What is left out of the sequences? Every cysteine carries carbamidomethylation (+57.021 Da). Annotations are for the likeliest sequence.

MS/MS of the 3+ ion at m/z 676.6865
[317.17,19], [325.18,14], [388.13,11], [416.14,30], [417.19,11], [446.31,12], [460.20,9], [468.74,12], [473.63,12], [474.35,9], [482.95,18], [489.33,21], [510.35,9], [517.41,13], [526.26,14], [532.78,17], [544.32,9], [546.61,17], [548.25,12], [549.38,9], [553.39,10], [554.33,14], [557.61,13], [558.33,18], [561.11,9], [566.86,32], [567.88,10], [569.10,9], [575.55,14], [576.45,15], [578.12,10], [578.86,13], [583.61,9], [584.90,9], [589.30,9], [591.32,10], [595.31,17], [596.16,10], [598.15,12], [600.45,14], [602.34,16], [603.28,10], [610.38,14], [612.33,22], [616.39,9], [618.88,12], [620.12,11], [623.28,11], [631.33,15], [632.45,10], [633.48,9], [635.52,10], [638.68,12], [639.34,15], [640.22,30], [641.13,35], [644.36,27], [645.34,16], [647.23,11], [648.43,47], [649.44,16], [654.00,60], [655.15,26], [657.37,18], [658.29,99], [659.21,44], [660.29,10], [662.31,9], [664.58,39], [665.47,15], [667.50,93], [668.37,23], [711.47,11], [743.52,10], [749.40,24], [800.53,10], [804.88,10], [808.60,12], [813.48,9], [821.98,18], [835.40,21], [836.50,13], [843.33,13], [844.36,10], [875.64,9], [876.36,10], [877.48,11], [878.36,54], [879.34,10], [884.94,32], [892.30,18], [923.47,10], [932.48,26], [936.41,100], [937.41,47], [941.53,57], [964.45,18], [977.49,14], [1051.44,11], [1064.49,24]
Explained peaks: 941.53 b17++; 878.36 y7; 884.94 b16++; 566.86 b11-H2O++; 749.40 y6; 1064.49 y9; 835.40 b15++; 821.98 y14++; 964.45 b9; 482.95 b9++; 532.78 y9++; 602.34 y5; 977.49 y8; 526.26 b10++; 1051.44 b10; 879.34 y7 iso1; 589.30 y10++
Peptide call: GSLQVHQTLSVEM[+15.9949]DQVLK - confident, 99%
Modified residues: oxidation on M13
Formula: C86H146N24O30S
Precursor error: +1.0 ppm
Bond coverage: 10 of 17
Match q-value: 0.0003

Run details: Sample conditions: run type: standard; material: synthetic tryptic peptide pool. Instrument: Orbitrap Fusion ETD; fragmentation: CID. Fragment m/z values are accurate only to about 0.5. The peptides are synthetic standards.